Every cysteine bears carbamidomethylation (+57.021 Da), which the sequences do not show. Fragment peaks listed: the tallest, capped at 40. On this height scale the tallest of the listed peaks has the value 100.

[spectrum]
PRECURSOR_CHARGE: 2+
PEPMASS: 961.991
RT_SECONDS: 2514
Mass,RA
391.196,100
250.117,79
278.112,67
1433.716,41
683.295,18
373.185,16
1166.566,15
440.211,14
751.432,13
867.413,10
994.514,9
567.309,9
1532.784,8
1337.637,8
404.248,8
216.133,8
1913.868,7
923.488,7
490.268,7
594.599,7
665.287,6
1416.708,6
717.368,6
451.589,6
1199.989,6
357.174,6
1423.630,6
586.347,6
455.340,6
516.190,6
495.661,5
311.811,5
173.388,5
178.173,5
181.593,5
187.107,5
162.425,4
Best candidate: NYIVPGLGDAGDLAYGSKL [99%]
Molecular formula: C87H135N21O28
Calculated monoisotopic mass: 1921.9785 Da
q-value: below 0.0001
Species: Flavobacterium johnsoniae
Neutral mass: 1921.967 Da
Residues the ladder does not order: N1-Y2, P5-L7, G8-D9, G11-D12, L13-A14, G16-L19
Assignments: 404.248 (y4), 567.309 (y5), 751.432 (y7), 923.488 (y9), 994.514 (y10), 1166.566 (y12), 1433.716 (y15), 717.368 (y15²⁺), 1532.784 (y16), 278.112 (b2), 391.196 (b3), 490.268 (b4), 1416.708 (y15-NH3), 373.185 (b3-H2O), 250.117 (a2), 216.133 (internal SK), 357.174 (internal LGDA), 440.211 (internal PGLGD)

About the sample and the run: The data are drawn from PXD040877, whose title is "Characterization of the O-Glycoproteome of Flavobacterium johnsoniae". The sample under study is from Flavobacterium johnsoniae UW101. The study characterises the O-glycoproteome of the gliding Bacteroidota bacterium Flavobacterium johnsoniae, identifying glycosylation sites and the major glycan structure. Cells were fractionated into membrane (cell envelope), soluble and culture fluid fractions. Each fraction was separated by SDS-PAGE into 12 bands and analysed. Conditions of this sample: strain: UW101; material: soluble fraction; extract: SDS-PAGE gel bands, trypsin digest. Digestion of the proteins employed trypsin. For these measurements the instrument was Orbitrap Fusion Lumos.